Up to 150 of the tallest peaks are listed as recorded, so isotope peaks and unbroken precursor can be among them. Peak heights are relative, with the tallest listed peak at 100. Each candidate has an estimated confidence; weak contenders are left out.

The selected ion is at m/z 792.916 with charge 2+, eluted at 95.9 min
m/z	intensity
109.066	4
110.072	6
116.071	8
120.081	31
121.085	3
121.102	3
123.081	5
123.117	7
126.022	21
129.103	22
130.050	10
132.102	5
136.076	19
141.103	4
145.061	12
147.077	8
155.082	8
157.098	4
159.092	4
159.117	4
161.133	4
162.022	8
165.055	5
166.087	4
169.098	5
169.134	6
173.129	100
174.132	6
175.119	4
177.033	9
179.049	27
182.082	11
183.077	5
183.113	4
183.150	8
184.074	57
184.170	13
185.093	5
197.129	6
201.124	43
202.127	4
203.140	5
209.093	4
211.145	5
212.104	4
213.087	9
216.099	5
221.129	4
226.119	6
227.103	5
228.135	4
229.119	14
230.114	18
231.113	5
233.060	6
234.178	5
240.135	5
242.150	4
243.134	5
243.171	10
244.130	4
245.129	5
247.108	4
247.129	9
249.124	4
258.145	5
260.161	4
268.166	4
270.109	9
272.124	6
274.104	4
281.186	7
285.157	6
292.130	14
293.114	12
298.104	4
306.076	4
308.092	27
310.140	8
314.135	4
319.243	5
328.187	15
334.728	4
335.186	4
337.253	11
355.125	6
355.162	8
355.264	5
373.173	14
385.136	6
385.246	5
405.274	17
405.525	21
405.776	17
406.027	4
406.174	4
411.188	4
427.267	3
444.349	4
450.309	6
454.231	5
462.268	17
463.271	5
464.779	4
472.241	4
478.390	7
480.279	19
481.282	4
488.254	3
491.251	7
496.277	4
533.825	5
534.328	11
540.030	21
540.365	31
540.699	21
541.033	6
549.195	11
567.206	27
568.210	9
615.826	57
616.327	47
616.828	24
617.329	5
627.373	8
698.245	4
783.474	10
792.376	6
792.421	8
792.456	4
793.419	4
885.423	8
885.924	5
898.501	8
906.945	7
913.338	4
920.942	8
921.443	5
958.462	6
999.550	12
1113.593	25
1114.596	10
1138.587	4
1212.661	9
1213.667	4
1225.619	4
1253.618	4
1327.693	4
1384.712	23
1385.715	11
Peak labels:
- 132.10: y1 +L
- 247.13: y2 +D
- 627.37: y6
- 783.47: y7 +R
- 898.50: y8 +D
- 999.55: y9 +T
- 1113.59: y10 +N
- 1212.66: y11 +V
- 1327.69: y12 +D
- 1384.71: y13 +G
- 201.12: b2 +TV
- 258.15: b3 +G
- 373.17: b4 +D
- 472.24: b5 +V
- 958.46: b9
- 1225.62: b12 +PGL
- 229.12: y2-H2O
- 183.11: b2-H2O
- 240.14: b3-H2O
- 355.16: b4-H2O
- 454.23: b5-H2O
- 173.13: a2
- 268.17: internal-PGL
- 272.12: internal-VGD
- 496.28: internal-PGLLD
- 174.13: a2 M+1
- 202.13: b2 M+1
- 1114.60: y10 M+1
- 1213.67: y11 M+1
- 1385.72: y13 M+1
Best candidate: TVGDVNTDRPGLLDL
Reliability: near certain, 99%
Mods: none | Chemical formula: C67H113N19O25 | Cleavages seen: 11 of 14 | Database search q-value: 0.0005 | Species: Mus musculus | Precursor neutral mass: 1583.817 Da

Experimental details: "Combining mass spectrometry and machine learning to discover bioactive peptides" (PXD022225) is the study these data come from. The material is from Mus musculus. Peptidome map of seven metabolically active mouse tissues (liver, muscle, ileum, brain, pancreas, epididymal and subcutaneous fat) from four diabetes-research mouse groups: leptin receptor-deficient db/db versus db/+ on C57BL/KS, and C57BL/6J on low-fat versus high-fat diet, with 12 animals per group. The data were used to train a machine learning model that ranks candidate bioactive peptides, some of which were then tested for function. Conditions of this sample: material: liver; strain: C57BL/KS; genotype: Lepr db/+; health: lean control; time: age 15 weeks. The peptides were not produced by a protease digestion step. The spectra were recorded with HCD fragmentation.